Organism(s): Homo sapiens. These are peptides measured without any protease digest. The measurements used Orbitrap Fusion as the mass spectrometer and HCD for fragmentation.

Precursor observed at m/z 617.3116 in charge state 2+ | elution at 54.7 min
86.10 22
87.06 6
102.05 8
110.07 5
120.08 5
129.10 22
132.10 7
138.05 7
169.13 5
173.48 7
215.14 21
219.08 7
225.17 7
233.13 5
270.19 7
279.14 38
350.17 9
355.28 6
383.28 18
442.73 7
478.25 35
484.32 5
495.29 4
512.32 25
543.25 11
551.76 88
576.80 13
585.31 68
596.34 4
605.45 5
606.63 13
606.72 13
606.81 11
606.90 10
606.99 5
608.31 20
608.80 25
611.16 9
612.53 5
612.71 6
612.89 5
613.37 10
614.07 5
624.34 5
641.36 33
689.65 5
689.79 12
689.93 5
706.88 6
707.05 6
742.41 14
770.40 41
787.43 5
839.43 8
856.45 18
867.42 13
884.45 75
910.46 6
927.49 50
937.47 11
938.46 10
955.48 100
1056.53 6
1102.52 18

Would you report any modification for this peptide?
Yes, it has oxidation on M9.

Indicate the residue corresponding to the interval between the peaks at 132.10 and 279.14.
The residue matching the gap of 147.04 is methionine (M) with oxidation, residue mass 147.04.

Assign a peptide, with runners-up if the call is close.
* RLLEEENAM[Oxidation]L - 99%

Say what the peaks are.
y1 132.10 | y2 279.14 | y3 350.17 | b2 270.19 | b3 383.28 | b4 512.32 | b5 641.36 | b6 770.40 | b7 884.45 | b7++ 442.73 | b8 955.48 | b8++ 478.25 | b9 1102.52 | b9++ 551.76 | y2-CH4SO 215.14 | b4-NH3 495.29 | b5-NH3 624.34 | b7-NH3 867.42 | b8-H2O 937.47 | b8-NH3 938.46 | b9-NH3++ 543.25 | a3 355.28 | a4 484.32 | a5 613.37 | a6 742.41 | a7 856.45 | a8 927.49 | parent-CH4SO++ 585.31 | parent-H2O++ 608.31 | parent-NH3++ 608.80 | internal AM[Oxidation] 219.08 | immonium L/I 86.10 | immonium N 87.06 | immonium E 102.05

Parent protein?
Zinc finger CCCH domain-containing protein 10 (ZC3H10, Q96K80), residues 238 to 247.

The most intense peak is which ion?
m/z 955.48 is identified as b8, representing the first 8 residues (RLLEEENA), charge 1+.

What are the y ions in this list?
y1, y2 and y3.

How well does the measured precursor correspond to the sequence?
The theoretical m/z is 617.3108, which gives an error of +1.3 ppm.